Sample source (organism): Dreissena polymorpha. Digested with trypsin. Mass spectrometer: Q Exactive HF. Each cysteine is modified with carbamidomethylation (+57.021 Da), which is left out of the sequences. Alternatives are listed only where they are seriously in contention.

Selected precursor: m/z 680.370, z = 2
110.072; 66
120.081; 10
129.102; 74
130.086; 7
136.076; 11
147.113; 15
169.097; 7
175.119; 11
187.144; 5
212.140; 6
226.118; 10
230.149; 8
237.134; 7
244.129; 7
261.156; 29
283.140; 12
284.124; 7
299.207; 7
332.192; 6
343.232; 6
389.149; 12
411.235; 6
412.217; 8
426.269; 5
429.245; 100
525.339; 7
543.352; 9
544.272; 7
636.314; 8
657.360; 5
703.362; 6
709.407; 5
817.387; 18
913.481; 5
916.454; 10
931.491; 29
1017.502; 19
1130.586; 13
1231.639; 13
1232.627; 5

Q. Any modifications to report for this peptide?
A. The answer is no.

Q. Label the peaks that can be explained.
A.
ion	m/z
y1-18	129.102
y1-17	130.086
y1	147.113
internal-PA	169.097
b2-18	212.140
b2	230.149
y2-17	244.129
y2	261.156
internal-PAN	283.140
internal-DPA	284.124
y3	332.192
b3	343.232
internal-CLD	389.149
y4-18	411.235
y4-17	412.217
b4-18	426.269
y4	429.245
b5-18	525.339
b5	543.352
y5	544.272
y6	657.360
y7	817.387
b8-18	913.481
y8	916.454
b8	931.491
y9	1017.502
y10	1130.586
y11	1231.639

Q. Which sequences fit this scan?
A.
1. KTITVCLDPANK, 99%

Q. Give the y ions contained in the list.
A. y1, y2, y3, y4, y5, y6, y7, y8, y9, y10 and y11.

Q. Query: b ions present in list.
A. b2, b3, b5 and b8.

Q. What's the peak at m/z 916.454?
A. The m/z 916.454 peak is y8, meaning the last 8 residues (VCLDPANK), charge 1+.

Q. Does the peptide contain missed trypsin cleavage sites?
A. Missed cleavage count: 1; located after K1.